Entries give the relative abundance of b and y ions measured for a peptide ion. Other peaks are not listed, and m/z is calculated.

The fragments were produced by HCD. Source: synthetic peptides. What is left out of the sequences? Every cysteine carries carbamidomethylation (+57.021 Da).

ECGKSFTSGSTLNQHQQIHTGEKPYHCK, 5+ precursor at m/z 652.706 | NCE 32
147.113 | 20 = y1
290.081 | 25 = b2
307.143 | 100 = y2
352.663 | 11 = y5²⁺
444.202 | 41 = y3
560.266 | 37 = y9²⁺
588.286 | 27 = y14³⁺
607.266 | 19 = y4
628.796 | 57 = y10²⁺
668.987 | 67 = y16³⁺
685.338 | 19 = y11²⁺
704.318 | 95 = y5
706.681 | 49 = y17³⁺
709.297 | 27 = b6
740.364 | 70 = y18³⁺
749.367 | 20 = y12²⁺
769.375 | 79 = y19³⁺
788.382 | 99 = y20³⁺
813.396 | 50 = y13²⁺
817.393 | 92 = y21³⁺
832.413 | 20 = y6
851.075 | 22 = y22³⁺
881.926 | 57 = y14²⁺
945.955 | 23 = y15²⁺
1002.977 | 49 = y16²⁺
1018.477 | 48 = y8
1119.525 | 32 = y9

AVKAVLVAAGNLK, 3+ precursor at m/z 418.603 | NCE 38
147.113 | 32 = y1
171.113 | 27 = b2
216.134 | 2 = y4²⁺
260.197 | 45 = y2
299.208 | 37 = b3
370.245 | 53 = b4
374.240 | 15 = y3
431.261 | 67 = y4
469.313 | 62 = b5
502.298 | 84 = y5
573.336 | 100 = y6
582.397 | 54 = b6
672.404 | 14 = y7
681.466 | 6 = b7

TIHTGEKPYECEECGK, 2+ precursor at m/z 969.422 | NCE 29
204.134 | 13 = y2
352.198 | 50 = b3
364.165 | 34 = y3
453.246 | 20 = b4
493.208 | 13 = y4
622.250 | 9 = y5
639.310 | 24 = b6
767.405 | 37 = b7
782.281 | 23 = y6
793.827 | 12 = y13²⁺
862.356 | 100 = y14²⁺
867.859 | 8 = b14²⁺
911.323 | 10 = y7
1156.563 | 10 = b10
1171.439 | 89 = y9
1299.534 | 21 = y10
1445.637 | 7 = b12
1485.599 | 21 = y12
1574.679 | 10 = b13
1586.646 | 33 = y13

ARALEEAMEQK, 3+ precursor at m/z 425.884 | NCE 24
147.113 | 52 = y1
275.171 | 20 = y2
299.183 | 19 = b3
303.649 | 12 = y5²⁺
335.680 | 17 = b6²⁺
404.214 | 38 = y3
412.267 | 53 = b4
535.254 | 100 = y4
541.309 | 68 = b5
606.292 | 59 = y5
670.352 | 67 = b6
735.334 | 22 = y6
741.389 | 29 = b7

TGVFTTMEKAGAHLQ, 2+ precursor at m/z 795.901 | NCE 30
147.076 | 43 = y1
159.076 | 24 = b2
258.145 | 100 = b3
260.160 | 34 = y2
397.219 | 28 = y3
405.213 | 18 = b4
468.257 | 7 = y4
492.750 | 3 = y9²⁺
506.261 | 11 = b5
525.278 | 27 = y5
543.274 | 12 = y10²⁺
593.798 | 30 = y11²⁺
596.315 | 32 = y6
607.309 | 6 = b6
666.324 | 50 = b13²⁺
667.332 | 66 = y12²⁺
716.866 | 10 = y13²⁺
722.866 | 16 = b14²⁺
724.410 | 33 = y7
738.349 | 4 = b7
745.377 | 10 = y14²⁺
853.453 | 38 = y8
867.392 | 5 = b8
984.493 | 44 = y9
1066.524 | 9 = b10
1085.541 | 60 = y10
1123.545 | 3 = b11
1186.589 | 65 = y11
1194.582 | 13 = b12
1331.641 | 12 = b13
1333.657 | 33 = y12
1444.725 | 4 = b14

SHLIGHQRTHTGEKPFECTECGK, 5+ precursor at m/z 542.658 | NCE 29
147.113 | 12 = y1
204.134 | 12 = y2
225.098 | 100 = b2
323.177 | 5 = b6²⁺
338.182 | 19 = b3
364.165 | 25 = y3
377.647 | 7 = y6²⁺
389.876 | 14 = b10³⁺
423.558 | 7 = b11³⁺
485.580 | 5 = b13³⁺
493.208 | 22 = y4
584.310 | 15 = b10²⁺
594.259 | 63 = y15³⁺
609.652 | 9 = b16³⁺
652.666 | 10 = b17³⁺
688.979 | 38 = y17³⁺
721.308 | 22 = y12²⁺
753.672 | 21 = y19³⁺
754.286 | 32 = y6
771.832 | 10 = y13²⁺

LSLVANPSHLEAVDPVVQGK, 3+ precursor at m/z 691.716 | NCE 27
147.113 | 11 = y1
201.123 | 32 = b2
204.134 | 8 = y2
314.207 | 20 = b3
332.193 | 16 = y3
371.708 | 7 = y7²⁺
413.276 | 7 = b4
431.261 | 7 = y4
521.282 | 4 = y10²⁺
581.317 | 4 = b11²⁺
627.382 | 46 = y6
646.354 | 7 = y12²⁺
738.396 | 50 = y14²⁺
742.409 | 19 = y7
795.418 | 31 = y15²⁺
830.936 | 100 = y16²⁺
841.478 | 5 = y8
871.478 | 9 = b17²⁺
880.471 | 74 = y17²⁺
912.515 | 10 = y9
937.013 | 32 = y18²⁺
980.529 | 32 = y19²⁺
1041.557 | 12 = y10
1154.642 | 6 = y11
1232.663 | 6 = b12

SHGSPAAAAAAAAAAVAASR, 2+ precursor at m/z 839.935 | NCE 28
175.119 | 5 = y1
225.098 | 74 = b2
262.151 | 2 = y2
282.120 | 28 = b3
333.188 | 2 = y3
369.152 | 78 = b4
404.225 | 9 = y4
466.204 | 1 = b5
503.294 | 2 = y5
537.242 | 13 = b6
574.331 | 7 = y6
588.791 | 2 = b15²⁺
608.279 | 24 = b7
645.368 | 10 = y7
655.862 | 7 = y16²⁺
679.316 | 21 = b8
716.405 | 14 = y8
750.353 | 18 = b9
787.442 | 23 = y9
796.419 | 14 = y19²⁺
821.390 | 18 = b10
858.479 | 32 = y10
892.427 | 10 = b11
929.516 | 34 = y11
963.464 | 7 = b12
1000.553 | 40 = y12
1034.501 | 4 = b13
1071.591 | 44 = y13
1105.538 | 2 = b14
1142.628 | 21 = y14
1176.576 | 4 = b15
1213.665 | 10 = y15
1275.644 | 4 = b16
1310.718 | 100 = y16
1397.750 | 11 = y17
1454.771 | 44 = y18

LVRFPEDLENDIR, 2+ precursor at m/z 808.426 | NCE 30
175.119 | 10 = y1
288.203 | 100 = y2
369.261 | 8 = b3
516.329 | 3 = b4
517.273 | 3 = y4
742.425 | 3 = b6
759.400 | 23 = y6
857.452 | 27 = b7
1099.578 | 4 = b9
1100.522 | 8 = y9
1247.590 | 6 = y10
1328.648 | 65 = b11
1441.732 | 3 = b12

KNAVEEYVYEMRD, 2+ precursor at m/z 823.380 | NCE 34
134.045 | 1 = y1
243.145 | 29 = b2
290.146 | 11 = y2
314.182 | 30 = b3
413.251 | 18 = b4
421.186 | 76 = y3
542.293 | 7 = b5
550.229 | 18 = y4
671.336 | 5 = b6
713.292 | 43 = y5
812.361 | 39 = y6
834.399 | 7 = b7
933.468 | 5 = b8
975.424 | 64 = y7
1096.531 | 2 = b9
1104.467 | 65 = y8
1233.509 | 100 = y9
1332.578 | 35 = y10
1403.615 | 36 = y11
1517.658 | 12 = y12

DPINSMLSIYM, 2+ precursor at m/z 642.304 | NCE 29
150.058 | 63 = y1
313.122 | 100 = y2
326.171 | 3 = b3
440.214 | 4 = b4
527.246 | 6 = b5
658.286 | 9 = b6
771.371 | 24 = b7
858.403 | 30 = b8
971.487 | 11 = b9
1134.550 | 6 = b10

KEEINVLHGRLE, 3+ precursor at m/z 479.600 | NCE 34
148.060 | 7 = y1
258.145 | 4 = b2
261.145 | 3 = y2
306.167 | 55 = y5²⁺
307.661 | 3 = b5²⁺
362.709 | 10 = y6²⁺
387.187 | 4 = b3
412.243 | 4 = y7²⁺
417.246 | 4 = y3
469.264 | 8 = y8²⁺
474.267 | 73 = y4
500.271 | 7 = b4
525.806 | 8 = y9²⁺
588.828 | 1 = b10²⁺
590.328 | 8 = y10²⁺
611.326 | 100 = y5
614.314 | 13 = b5
654.849 | 10 = y11²⁺
713.383 | 13 = b6
724.410 | 31 = y6
823.478 | 6 = y7
826.467 | 2 = b7
937.521 | 9 = y8
1050.605 | 2 = y9